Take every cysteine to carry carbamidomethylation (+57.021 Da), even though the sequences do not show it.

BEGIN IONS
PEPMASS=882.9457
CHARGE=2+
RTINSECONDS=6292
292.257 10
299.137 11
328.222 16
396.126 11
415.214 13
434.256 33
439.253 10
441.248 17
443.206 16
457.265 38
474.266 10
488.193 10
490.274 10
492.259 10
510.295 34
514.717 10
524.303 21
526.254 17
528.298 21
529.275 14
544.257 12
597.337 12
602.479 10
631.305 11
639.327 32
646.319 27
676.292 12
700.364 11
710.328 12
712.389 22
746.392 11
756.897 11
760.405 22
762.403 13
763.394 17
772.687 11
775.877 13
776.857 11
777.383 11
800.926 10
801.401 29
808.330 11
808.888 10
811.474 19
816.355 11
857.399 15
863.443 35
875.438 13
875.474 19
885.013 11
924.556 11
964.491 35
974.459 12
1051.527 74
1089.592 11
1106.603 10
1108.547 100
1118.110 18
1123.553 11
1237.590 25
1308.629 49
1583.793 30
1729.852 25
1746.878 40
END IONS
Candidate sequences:
1. LTLEAEGSTAESAATVSK (near certain, 99%)
Formula: C73H125N19O31 | Share of listed intensity explained: 46% | Backbone bonds with an ion: 9 of 17
Fragment ions:
- 434.256: y4
- 863.443: y9
- 964.491: y10
- 1051.527: y11
- 1108.547: y12
- 1237.590: y13
- 1308.629: y14
- 775.877: y16²⁺
- 328.222: b3
- 457.265: b4
- 528.298: b5
- 801.401: b8
- 710.328: y15-H2O²⁺
- 439.253: b4-H2O
- 510.295: b5-H2O
- 639.327: b6-H2O
- 415.214: internal TLEA

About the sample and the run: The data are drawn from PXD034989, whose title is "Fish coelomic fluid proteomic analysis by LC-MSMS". Proteolysis was carried out with trypsin. The peptides were measured on timsTOF Pro.